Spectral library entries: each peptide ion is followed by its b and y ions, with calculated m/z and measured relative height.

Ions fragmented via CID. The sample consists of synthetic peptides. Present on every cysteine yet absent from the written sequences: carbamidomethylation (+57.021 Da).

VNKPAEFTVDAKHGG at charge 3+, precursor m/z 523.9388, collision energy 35
[
214.119   0.08 b2
235.130   0.06 y5(2+)
255.655   0.01 b5(2+)
270.120   0.13 y3
292.643   0.05 y6(2+)
320.177   0.02 b6(2+)
342.214   0.19 b3
392.701   0.11 y8(2+)
393.711   0.03 b7(2+)
398.215   0.09 y4
439.266   0.02 b4
444.235   0.18 b8(2+)
466.235   0.25 y9(2+)
469.252   0.25 y5
493.769   0.15 b9(2+)
510.303   0.18 b5
530.757   0.02 y10(2+)
551.282   0.08 b10(2+)
566.275   0.08 y11(2+)
584.279   0.56 y6
586.801   0.06 b11(2+)
614.801   1.00 y12(2+)
639.346   0.12 b6
650.848   0.03 b12(2+)
678.849   0.90 y13(2+)
683.347   0.29 y7
719.378   0.26 b13(2+)
735.870   0.33 y14(2+)
784.395   0.12 y8
786.414   0.11 b7
887.462   0.11 b8
931.463   0.02 y9
986.531   0.02 b9
1101.557   0.02 b10
]

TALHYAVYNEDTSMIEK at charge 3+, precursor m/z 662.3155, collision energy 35
[
276.155   0.09 y2
286.176   0.02 b3
354.683   0.03 y6(2+)
378.706   0.08 b7(2+)
389.239   0.14 y3
412.197   0.02 y7(2+)
423.235   0.02 b4
460.237   0.17 b8(2+)
476.718   0.07 y8(2+)
517.259   0.30 b9(2+)
520.280   0.17 y4
533.740   0.37 y9(2+)
581.780   1.00 b10(2+)
586.298   0.05 b5
607.312   0.53 y5
615.271   0.68 y10(2+)
639.293   0.60 b11(2+)
657.336   0.02 b6
689.817   0.21 b12(2+)
700.324   0.01 y12(2+)
708.360   0.53 y6
733.333   0.11 b13(2+)
756.404   1.00 b7
781.856   0.08 y13(2+)
798.854   0.14 b14(2+)
823.387   0.99 y7
850.385   0.02 y14(2+)
855.396   0.30 b15(2+)
906.927   0.11 y15(2+)
919.467   0.62 b8
952.429   0.34 y8
1033.510   0.11 b9
1066.472   0.21 y9
1162.553   0.02 b10
1229.535   0.01 y10
]

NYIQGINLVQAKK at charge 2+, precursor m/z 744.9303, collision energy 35
[
275.208   0.03 y2
278.114   0.11 b2
346.245   0.09 y3
391.198   0.33 b3
457.295   0.06 y8(2+)
474.303   0.17 y4
519.256   0.06 b4
549.835   0.09 y10(2+)
573.372   0.11 y5
576.278   0.07 b5
606.377   0.54 y11(2+)
671.878   0.06 b12(2+)
686.456   0.10 y6
687.909   0.34 y12(2+)
689.362   0.19 b6
800.499   0.40 y7
803.405   0.03 b7
913.583   0.17 y8
916.489   0.07 b8
970.604   1.00 y9
1015.557   0.10 b9
1098.663   0.69 y10
1143.616   0.04 b10
1211.747   0.20 y11
1214.653   0.07 b11
1342.748   0.10 b12
]

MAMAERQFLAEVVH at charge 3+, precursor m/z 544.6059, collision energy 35
[
156.077   0.01 y1
203.085   0.06 b2
255.145   0.01 y2
334.125   0.05 b3
354.214   0.02 y3
405.162   0.02 b4
407.727   0.02 y7(2+)
409.686   0.03 b7(2+)
471.756   0.02 y8(2+)
483.256   0.19 y4
534.205   0.03 b5
554.293   0.22 y5
575.281   0.03 b10(2+)
614.328   0.08 y10(2+)
639.802   0.02 b11(2+)
649.846   0.21 y11(2+)
667.377   0.12 y6
689.336   0.02 b12(2+)
690.306   0.03 b6
715.366   1.00 y12(2+)
738.871   0.03 b13(2+)
750.885   0.40 y13(2+)
814.446   0.03 y7
818.365   0.03 b7
965.433   0.03 b8
]

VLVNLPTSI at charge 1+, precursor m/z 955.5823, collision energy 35
[
312.228   0.02 b3
417.234   1.00 y4
426.271   0.09 b4
530.318   0.22 y5
539.355   0.97 b5
636.408   0.07 b6
644.361   0.22 y6
737.456   0.13 b7
743.430   0.17 y7
824.488   0.48 b8
]

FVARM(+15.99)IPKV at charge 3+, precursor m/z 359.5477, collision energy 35
[
247.144   0.16 b2
311.163   0.01 b5(2+)
343.234   0.06 y3
380.231   0.01 y6(2+)
416.231   1.00 b7(2+)
465.284   0.21 y8(2+)
480.278   0.02 b8(2+)
]

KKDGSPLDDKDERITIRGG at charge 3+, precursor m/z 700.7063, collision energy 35
[
257.197   0.04 b2
372.224   0.04 b3
386.743   0.16 y7(2+)
402.246   0.02 y4
429.246   0.03 b4
451.264   0.88 y8(2+)
503.294   0.04 y5
508.778   0.06 y9(2+)
516.278   0.05 b5
542.785   0.02 b10(2+)
572.825   0.38 y10(2+)
600.299   0.05 b11(2+)
613.330   0.02 b6
616.378   0.05 y6
630.339   0.30 y11(2+)
687.852   0.04 y12(2+)
744.394   0.02 y13(2+)
772.479   0.02 y7
792.921   0.47 y14(2+)
799.413   0.02 b14(2+)
836.437   0.08 y15(2+)
841.441   0.13 b8
849.936   0.02 b15(2+)
864.947   0.76 y16(2+)
901.521   0.09 y8
906.479   0.01 b16(2+)
922.461   1.00 y17(2+)
956.468   0.14 b9
986.508   0.30 y18(2+)
1016.548   0.01 y9
1084.563   0.02 b10
1144.643   0.02 y10
1199.590   0.18 b11
]

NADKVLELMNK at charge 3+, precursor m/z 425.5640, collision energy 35
[
147.113   0.05 y1
196.602   0.02 y3(2+)
215.108   0.07 b4(2+)
253.144   0.28 y4(2+)
261.156   0.26 y2
264.642   0.08 b5(2+)
301.114   0.03 b3
317.665   0.15 y5(2+)
321.184   0.72 b6(2+)
374.207   0.57 y6(2+)
385.706   0.68 b7(2+)
392.196   0.86 y3
429.209   0.05 b4
442.248   0.38 b8(2+)
487.789   0.20 y8(2+)
505.280   1.00 y4
507.768   0.14 b9(2+)
528.278   0.59 b5
545.302   0.31 y9(2+)
564.790   0.05 b10(2+)
580.821   0.40 y10(2+)
634.323   0.97 y5
641.362   0.31 b6
747.407   0.16 y6
770.404   0.22 b7
883.488   0.02 b8
]

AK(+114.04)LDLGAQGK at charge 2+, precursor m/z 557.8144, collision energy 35
[
204.134   0.06 y2
314.182   0.24 b2
332.193   0.05 y3
356.703   0.04 b6(2+)
403.230   0.04 y4
427.266   0.20 b3
460.251   0.25 y5
484.762   0.01 b9(2+)
522.296   0.12 y9(2+)
542.293   0.12 b4
573.336   0.25 y6
655.377   0.12 b5
688.362   0.46 y7
712.399   0.03 b6
783.436   0.08 b7
801.446   1.00 y8
911.495   0.11 b8
968.516   0.03 b9
]

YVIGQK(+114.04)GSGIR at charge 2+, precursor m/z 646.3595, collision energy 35
[
263.139   0.16 b2
345.224   0.05 y3
366.212   0.01 y6(2+)
376.223   0.05 b3
430.241   0.01 y7(2+)
430.735   0.01 b7(2+)
432.257   0.06 y4
433.245   0.03 b4
458.752   0.12 y8(2+)
489.278   0.23 y5
515.294   1.00 y9(2+)
561.303   0.04 b5
564.828   0.04 y10(2+)
731.416   0.13 y6
803.441   0.09 b6
859.474   0.07 y7
860.462   0.04 b7
916.496   0.50 y8
947.495   0.03 b8
1029.580   0.17 y9
1117.600   0.06 b10
]

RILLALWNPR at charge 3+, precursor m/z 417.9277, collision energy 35
[
136.589   0.02 y2(2+)
175.119   0.11 y1
192.142   0.01 b3(2+)
248.684   0.02 b4(2+)
270.192   0.04 b2
272.172   0.25 y2
284.202   0.14 b5(2+)
286.651   0.38 y4(2+)
340.745   0.56 b6(2+)
343.193   0.46 y5(2+)
378.711   0.11 y6(2+)
383.277   0.09 b3
386.215   0.60 y3
433.784   0.32 b7(2+)
435.253   0.03 y7(2+)
490.806   0.18 b8(2+)
491.795   0.09 y8(2+)
496.361   0.21 b4
539.332   0.04 b9(2+)
548.337   0.02 y9(2+)
567.398   0.84 b5
572.294   1.00 y4
680.482   0.44 b6
685.378   0.09 y5
756.415   0.02 y6
866.561   0.01 b7
]